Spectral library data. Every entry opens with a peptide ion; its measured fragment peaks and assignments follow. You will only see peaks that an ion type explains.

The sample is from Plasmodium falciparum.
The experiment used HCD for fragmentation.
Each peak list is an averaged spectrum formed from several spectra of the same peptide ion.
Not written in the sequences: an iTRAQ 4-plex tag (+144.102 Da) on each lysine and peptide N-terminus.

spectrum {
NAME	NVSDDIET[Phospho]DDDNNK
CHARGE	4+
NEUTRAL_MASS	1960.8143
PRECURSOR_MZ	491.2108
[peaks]
102.055 / 0.217 <imm(E)>, 145.108 / 0.186 <tag ion>,
259.153 / 0.265 <b1>, 291.215 / 0.963 <y1>,
330.226 / 0.032 <a2>, 358.221 / 0.226 <b2>,
388.233 / 0.145 <y2-17>, 405.259 / 0.292 <y2>,
427.242 / 0.037 <b3-18>, 445.254 / 0.096 <b3>,
502.275 / 0.100 <y3-17>, 519.298 / 0.109 <y3>,
560.280 / 0.301 <b4>, 617.305 / 0.033 <y4-17>,
634.329 / 0.063 <y4>, 657.297 / 0.035 <b5-18>,
675.308 / 1.000 <b5>, 749.360 / 0.030 <y5>,
788.397 / 0.110 <b6>
}
Assignment confidence: 99%

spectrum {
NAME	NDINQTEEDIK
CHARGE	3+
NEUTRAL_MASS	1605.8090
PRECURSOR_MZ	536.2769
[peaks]
102.055 / 0.214 <imm(E)>, 213.086 / 0.053 <TE-18 internal>,
231.097 / 0.156 <TE internal>, 243.108 / 0.077 <NQ internal>,
291.213 / 0.306 <y1>, 374.175 / 0.133 <b2>,
404.297 / 0.532 <y2>, 471.225 / 0.192 <DINQ internal>,
487.263 / 0.540 <b3>, 519.324 / 0.493 <y3>,
530.271 / 0.139 <parent-18(3+)>, 601.304 / 0.620 <b4>,
630.356 / 0.239 <y4-18>, 648.367 / 1.000 <y4>,
729.363 / 0.495 <b5>, 759.398 / 0.193 <y5-18>,
777.409 / 0.681 <y5>, 812.399 / 0.217 <b6-18>,
830.408 / 0.094 <b6>, 878.456 / 0.232 <y6>,
959.453 / 0.122 <b7>, 1203.526 / 0.215 <b9>
}
Assignment confidence: 99%